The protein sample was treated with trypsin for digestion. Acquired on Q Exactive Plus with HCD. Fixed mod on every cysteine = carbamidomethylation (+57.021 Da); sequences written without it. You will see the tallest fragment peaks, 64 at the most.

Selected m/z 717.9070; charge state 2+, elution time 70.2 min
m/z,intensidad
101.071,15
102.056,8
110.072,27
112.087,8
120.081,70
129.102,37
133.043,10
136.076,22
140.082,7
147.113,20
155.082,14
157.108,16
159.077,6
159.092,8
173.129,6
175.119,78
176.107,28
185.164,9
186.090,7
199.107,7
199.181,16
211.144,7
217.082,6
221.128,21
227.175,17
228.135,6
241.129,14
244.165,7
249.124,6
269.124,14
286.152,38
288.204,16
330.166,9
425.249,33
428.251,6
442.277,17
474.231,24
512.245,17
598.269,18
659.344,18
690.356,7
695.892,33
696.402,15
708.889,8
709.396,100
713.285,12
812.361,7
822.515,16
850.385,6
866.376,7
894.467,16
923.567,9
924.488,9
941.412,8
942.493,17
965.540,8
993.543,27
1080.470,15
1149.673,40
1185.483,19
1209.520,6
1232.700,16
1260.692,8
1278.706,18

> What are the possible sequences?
{"REPETPLAVPGLR": "99%"}

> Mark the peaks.
102.06 imm(E)
112.09 imm(R-NH3)
157.11 y1-H2O
175.12 y1
269.12 b2-NH3
286.15 b2
288.20 y2
425.25 y4-NH3
442.28 y4
512.25 b4
709.40 prec-NH3^2
822.52 y8
894.47 b8
923.57 y9
965.54 a9
993.54 b9
1149.67 y11
1232.70 a12
1260.69 b12
1278.71 y12

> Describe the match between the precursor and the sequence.
Calc. m/z 717.9068, error +0.3 ppm.

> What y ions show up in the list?
y1, y2, y4, y8, y9, y11 and y12.

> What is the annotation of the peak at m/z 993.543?
It is b9 at m/z 993.543: the first 9 residues (REPETPLAV), charge 1+.